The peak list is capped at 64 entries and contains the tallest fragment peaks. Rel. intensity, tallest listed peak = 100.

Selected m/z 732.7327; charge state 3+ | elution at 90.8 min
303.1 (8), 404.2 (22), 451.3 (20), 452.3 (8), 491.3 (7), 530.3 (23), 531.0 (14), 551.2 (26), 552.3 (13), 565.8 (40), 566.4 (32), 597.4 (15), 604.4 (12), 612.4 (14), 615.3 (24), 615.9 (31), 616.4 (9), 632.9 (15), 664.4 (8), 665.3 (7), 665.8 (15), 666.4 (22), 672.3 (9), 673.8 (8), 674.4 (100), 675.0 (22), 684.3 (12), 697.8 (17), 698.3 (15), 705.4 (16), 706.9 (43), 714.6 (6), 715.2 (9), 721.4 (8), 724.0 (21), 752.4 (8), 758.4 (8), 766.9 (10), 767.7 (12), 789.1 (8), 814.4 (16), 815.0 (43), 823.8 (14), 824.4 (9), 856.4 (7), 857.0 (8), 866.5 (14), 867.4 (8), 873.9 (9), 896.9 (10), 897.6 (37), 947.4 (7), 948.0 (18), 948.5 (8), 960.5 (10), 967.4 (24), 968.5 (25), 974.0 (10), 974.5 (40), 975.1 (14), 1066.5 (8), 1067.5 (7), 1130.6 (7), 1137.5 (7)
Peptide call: (+304.21)-VLVNDDVAVTDSLFTAGR (0.90)
Modified residues: a TMTpro tag on the N-terminus
Calculated monoisotopic mass: 2195.1759 Da
Error: +0.2 ppm
Matched intensity: 28%
Taxon: Streptomyces formicae
Precursor neutral mass: 2195.176 Da
Explained peaks: 565.8: b8++, 551.2: y5+, 615.3: b9++, 967.4: y9+, 666.4: b10++, 404.2: y4+ or b1+, 948.0: b15++, 814.4: b13-H2O++, 866.5: y8+, 823.8: b13++, 896.9: y17++ or b14++, 974.0: b16-H2O++, 766.9: b12++, 960.5: b6+, 303.1: y3+, 1066.5: y10+, 867.4: y8+ 13C, 664.4: y6+, 1130.6: b8+, 1137.5: y11+

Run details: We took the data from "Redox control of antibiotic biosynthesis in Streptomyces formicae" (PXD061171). Sample from Streptomyces formicae. Experimental condition: material: whole-cell biomass; medium: SFM agar; time: 5 days growth. Protease: trypsin. For these measurements the instrument was Orbitrap Eclipse and fragmentation was done by CID. Low-resolution MS/MS; allow 0.5 m/z on fragment masses.